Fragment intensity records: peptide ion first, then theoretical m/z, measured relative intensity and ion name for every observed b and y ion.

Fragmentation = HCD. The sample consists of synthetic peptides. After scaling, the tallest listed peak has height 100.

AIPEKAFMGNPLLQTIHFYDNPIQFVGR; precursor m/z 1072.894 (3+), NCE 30
```
175.119 = 43 [y1]
185.128 = 25 [b2]
232.140 = 23 [y2]
282.181 = 19 [b3]
478.277 = 15 [y4]
523.275 = 15 [y9++]
606.336 = 21 [y5]
610.356 = 16 [b6]
746.870 = 32 [y12++]
816.473 = 59 [y7]
930.516 = 100 [y8]
931.503 = 43 [b17++]
1045.542 = 32 [y9]
1059.529 = 17 [b10]
1079.576 = 69 [y18++]
1136.597 = 21 [y19++]
1165.108 = 34 [y20++]
1208.606 = 72 [y10]
1230.628 = 40 [y21++]
1304.162 = 50 [y22++]
1339.681 = 57 [y23++]
1355.674 = 75 [y11]
1403.729 = 16 [y24++]
1492.733 = 89 [y12]
1605.817 = 37 [y13]
1706.865 = 18 [y14]
```

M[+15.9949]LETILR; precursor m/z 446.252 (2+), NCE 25
```
175.119 = 14 [y1]
251.671 = 1 [y4++]
261.127 = 28 [b2]
288.203 = 19 [y2]
316.192 = 1 [y5++]
372.734 = 1 [y6++]
390.169 = 18 [b3]
401.287 = 13 [y3]
491.217 = 2 [b4]
502.335 = 55 [y4]
604.301 = 1 [b5]
631.377 = 100 [y5]
717.385 = 1 [b6]
744.461 = 17 [y6]
```

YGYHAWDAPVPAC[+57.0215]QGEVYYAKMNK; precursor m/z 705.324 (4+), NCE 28
```
147.113 = 3 [y1]
261.156 = 3 [y2]
392.196 = 4 [y3]
447.182 = 4 [b7++]
459.231 = 2 [y7++]
482.701 = 9 [b8++]
520.291 = 4 [y4]
521.214 = 2 [b4]
531.227 = 31 [b9++]
553.594 = 53 [y14+++]
580.762 = 3 [b10++]
591.328 = 5 [y5]
601.797 = 2 [y10++]
618.967 = 2 [y16+++]
665.827 = 1 [y11++]
745.842 = 11 [y12++]
754.392 = 6 [y6]
778.331 = 3 [b6]
781.361 = 7 [y13++]
829.887 = 100 [y14++]
879.421 = 4 [y15++]
893.358 = 6 [b7]
917.455 = 6 [y7]
927.948 = 8 [y16++]
964.395 = 39 [b8]
1016.523 = 3 [y8]
1160.516 = 12 [b10]
1202.587 = 3 [y10]
```

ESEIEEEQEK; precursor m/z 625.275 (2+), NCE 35
```
147.113 = 35 [y1]
217.082 = 11 [b2]
276.155 = 26 [y2]
346.124 = 19 [b3]
533.257 = 28 [y4]
662.299 = 50 [y5]
791.342 = 100 [y6]
904.426 = 44 [y7]
1033.468 = 16 [y8]
```

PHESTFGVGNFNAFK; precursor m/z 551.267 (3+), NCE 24
```
147.113 = 8 [y1]
235.119 = 4 [b2]
294.181 = 8 [y2]
313.668 = 2 [y5++]
350.158 = 2 [b6++]
364.162 = 3 [b3]
365.218 = 5 [y3]
370.690 = 3 [y6++]
378.669 = 15 [b7++]
399.201 = 6 [y7++]
428.203 = 7 [b8++]
448.735 = 9 [y8++]
451.194 = 2 [b4]
456.714 = 5 [b9++]
477.246 = 4 [y9++]
479.261 = 9 [y4]
513.736 = 2 [b10++]
550.780 = 2 [y10++]
552.241 = 13 [b5]
587.270 = 2 [b11++]
626.330 = 18 [y5]
644.291 = 2 [b12++]
679.810 = 3 [b13++]
699.310 = 11 [b6]
740.373 = 20 [y6]
756.331 = 84 [b7]
797.394 = 100 [y7]
855.400 = 13 [b8]
896.462 = 7 [y8]
912.421 = 4 [b9]
953.484 = 13 [y9]
1026.464 = 2 [b10]
```

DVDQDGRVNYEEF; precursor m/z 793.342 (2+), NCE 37
```
166.086 = 100 [y1]
215.103 = 44 [b2]
295.129 = 5 [y2]
330.130 = 13 [b3]
573.215 = 4 [b5]
786.338 = 37 [b7]
885.406 = 12 [b8]
999.449 = 46 [b9]
1013.469 = 34 [y8]
1128.496 = 23 [y9]
1162.512 = 15 [b10]
1256.554 = 12 [y10]
1291.555 = 24 [b11]
1371.581 = 16 [y11]
1420.598 = 4 [b12]
```

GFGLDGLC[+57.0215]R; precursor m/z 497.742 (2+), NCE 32
```
175.119 = 6 [y1]
205.097 = 29 [b2]
262.119 = 39 [b3]
310.645 = 1 [y5++]
335.150 = 7 [y2]
367.187 = 1 [y6++]
375.203 = 2 [b4]
395.697 = 1 [y7++]
448.234 = 4 [y3]
469.232 = 1 [y8++]
490.230 = 1 [b5]
505.255 = 64 [y4]
620.282 = 89 [y5]
733.366 = 16 [y6]
790.388 = 100 [y7]
```

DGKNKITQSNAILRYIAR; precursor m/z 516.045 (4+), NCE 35
```
173.056 = 2 [b2]
175.119 = 16 [y1]
246.156 = 2 [y2]
272.148 = 1 [b5++]
301.151 = 3 [b3]
328.690 = 6 [b6++]
339.706 = 2 [y5++]
359.240 = 2 [y3]
379.214 = 3 [b7++]
396.248 = 9 [y6++]
415.194 = 7 [b4]
443.243 = 5 [b8++]
452.790 = 11 [y7++]
488.309 = 23 [y8++]
513.958 = 1 [b14+++]
522.303 = 8 [y4]
543.289 = 11 [b5]
545.330 = 32 [y9++]
549.662 = 4 [y14+++]
579.299 = 2 [b11++]
587.676 = 11 [y15+++]
588.846 = 100 [y10++]
630.374 = 7 [y16+++]
649.381 = 5 [y17+++]
652.875 = 58 [y11++]
656.373 = 5 [b6]
703.399 = 83 [y12++]
757.420 = 2 [b7]
759.941 = 18 [y13++]
823.989 = 2 [y14++]
881.010 = 1 [y15++]
```

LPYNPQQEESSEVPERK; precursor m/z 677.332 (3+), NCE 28
```
147.113 = 1 [y1]
211.144 = 9 [b2]
265.158 = 13 [y4++]
303.214 = 7 [y2]
314.692 = 6 [y5++]
374.207 = 5 [b3]
379.214 = 2 [y6++]
422.730 = 5 [y7++]
432.257 = 2 [y3]
466.246 = 7 [y8++]
488.250 = 23 [b4]
529.309 = 100 [y4]
530.767 = 5 [y9++]
595.288 = 2 [y10++]
628.378 = 24 [y5]
659.318 = 3 [y11++]
713.362 = 18 [b6]
723.347 = 1 [y12++]
757.420 = 15 [y6]
771.873 = 54 [y13++]
828.895 = 21 [y14++]
841.420 = 14 [b7]
844.452 = 19 [y7]
910.427 = 19 [y15++]
931.484 = 28 [y8]
942.442 = 1 [b16++]
958.953 = 11 [y16++]
970.463 = 12 [b8]
1060.527 = 11 [y9]
1099.505 = 7 [b9]
1186.537 = 3 [b10]
1189.570 = 6 [y10]
1273.570 = 2 [b11]
1317.628 = 3 [y11]
1402.612 = 6 [b12]
1501.681 = 1 [b13]
1542.740 = 2 [y13]
```

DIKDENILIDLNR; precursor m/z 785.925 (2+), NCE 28
```
175.119 = 5 [y1]
229.118 = 3 [b2]
289.162 = 6 [y2]
357.213 = 5 [b3]
402.246 = 25 [y3]
472.240 = 14 [b4]
517.273 = 31 [y4]
601.283 = 11 [b5]
630.357 = 28 [y5]
671.870 = 100 [y11++]
715.326 = 5 [b6]
728.412 = 53 [y12++]
743.441 = 60 [y6]
828.410 = 9 [b7]
856.525 = 19 [y7]
941.494 = 7 [b8]
970.568 = 26 [y8]
1054.578 = 7 [b9]
1099.611 = 25 [y9]
1169.605 = 7 [b10]
1214.638 = 64 [y10]
1282.689 = 1 [b11]
1342.733 = 10 [y11]
```